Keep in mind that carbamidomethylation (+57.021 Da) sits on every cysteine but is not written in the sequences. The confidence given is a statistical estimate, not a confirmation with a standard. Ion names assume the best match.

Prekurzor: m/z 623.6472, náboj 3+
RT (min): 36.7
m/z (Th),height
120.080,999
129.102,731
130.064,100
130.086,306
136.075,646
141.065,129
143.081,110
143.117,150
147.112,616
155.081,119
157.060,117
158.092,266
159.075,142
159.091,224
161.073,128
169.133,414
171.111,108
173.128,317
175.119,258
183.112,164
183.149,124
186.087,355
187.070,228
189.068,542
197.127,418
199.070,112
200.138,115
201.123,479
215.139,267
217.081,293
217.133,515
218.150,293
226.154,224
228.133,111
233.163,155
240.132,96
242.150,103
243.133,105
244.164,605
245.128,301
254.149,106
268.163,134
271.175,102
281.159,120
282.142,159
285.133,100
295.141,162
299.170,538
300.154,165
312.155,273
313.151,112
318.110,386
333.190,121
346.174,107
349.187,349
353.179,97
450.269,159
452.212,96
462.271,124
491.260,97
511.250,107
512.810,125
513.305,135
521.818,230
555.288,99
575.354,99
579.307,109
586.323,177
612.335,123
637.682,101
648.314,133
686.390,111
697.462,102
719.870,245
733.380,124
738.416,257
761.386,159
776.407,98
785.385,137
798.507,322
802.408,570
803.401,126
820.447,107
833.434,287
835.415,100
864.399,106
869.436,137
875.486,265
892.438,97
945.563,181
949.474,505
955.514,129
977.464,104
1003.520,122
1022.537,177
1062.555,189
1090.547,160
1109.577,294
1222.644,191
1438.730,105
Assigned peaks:
y1 +K: 147.112
y2 +A: 218.150
y3 +M: 349.187
y4 +I: 462.271
y5 +L: 575.354
y6 +Y: 738.416
y7 +H: 875.486
y8 +F: 1022.537
y9 +S: 1109.577
y9(2+): 555.288
y10 +L: 1222.644
y12 +SE: 1438.730
y12(2+): 719.870
y13(2+) +L: 776.407
y15(2+) +GE: 869.436
b2 +MG: 189.068
b3 +E: 318.110
y1-18: 129.102
y1-17: 130.086
y2-18: 200.138
y2-17: 201.123
a2: 161.073
internal GEL-18: 282.142
internal GEL: 300.154
imm. F: 120.080
imm. Y: 136.075
Best hit: MGELSELSFHYLIMAK (99%)
Theoretical neutral mass: 1867.9212 Da

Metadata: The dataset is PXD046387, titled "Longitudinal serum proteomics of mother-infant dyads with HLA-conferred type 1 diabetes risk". Species: Homo sapiens. Serum proteomes were profiled longitudinally in mother-infant dyads with HLA-conferred type 1 diabetes susceptibility, where infants were weaned to extensively hydrolyzed or regular infant formula. Maternal samples were taken in pregnancy, at delivery and postpartum, and infant samples from cord blood onward, to study feeding effects, dyad correlations and perinatal and age-related changes. The sample: material: serum; clinical group: HLA-conferred type 1 diabetes risk; time: time of delivery. Proteolysis: trypsin. Acquisition: HCD on Q Exactive HF.